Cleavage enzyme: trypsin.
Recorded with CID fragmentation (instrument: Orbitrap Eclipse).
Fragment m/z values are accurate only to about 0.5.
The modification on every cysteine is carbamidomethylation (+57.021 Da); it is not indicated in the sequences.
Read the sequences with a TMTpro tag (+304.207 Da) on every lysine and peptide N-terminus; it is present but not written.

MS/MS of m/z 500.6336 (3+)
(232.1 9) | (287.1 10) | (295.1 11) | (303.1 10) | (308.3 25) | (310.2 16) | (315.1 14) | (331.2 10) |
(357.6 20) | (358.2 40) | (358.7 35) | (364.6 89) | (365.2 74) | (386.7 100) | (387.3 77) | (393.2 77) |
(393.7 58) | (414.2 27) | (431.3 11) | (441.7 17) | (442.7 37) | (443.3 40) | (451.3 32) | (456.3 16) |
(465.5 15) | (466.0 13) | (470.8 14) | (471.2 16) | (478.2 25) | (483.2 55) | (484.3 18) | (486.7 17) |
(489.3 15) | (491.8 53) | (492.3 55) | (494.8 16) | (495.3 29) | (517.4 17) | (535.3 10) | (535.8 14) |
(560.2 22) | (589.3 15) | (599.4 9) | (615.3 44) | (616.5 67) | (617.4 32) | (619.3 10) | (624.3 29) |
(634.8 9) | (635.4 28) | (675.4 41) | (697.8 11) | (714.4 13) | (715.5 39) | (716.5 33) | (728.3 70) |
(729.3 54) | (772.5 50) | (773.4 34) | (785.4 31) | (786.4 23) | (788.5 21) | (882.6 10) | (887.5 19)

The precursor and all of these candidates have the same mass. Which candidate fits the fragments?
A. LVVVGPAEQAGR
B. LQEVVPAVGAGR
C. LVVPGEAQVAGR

Answer: A
A count of matched b and y ions gives 14 for A, 4 for B and 6 for C.

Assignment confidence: 99%
Assigned peaks:
364.6 → y7++
393.2 → y8++
728.3 → y7
616.5 → b3
492.3 → y10++
772.5 → b5
715.5 → b4
442.7 → y9++
617.4 → b3 13C
785.4 → y8
635.4 → b10++
414.2 → y4-NH3
560.2 → y5
517.4 → b2
471.2 → b7++
494.8 → precursor-H2O+++
489.3 → a2
431.3 → y4
535.3 → b8++
303.1 → y3
599.4 → b9++
232.1 → y2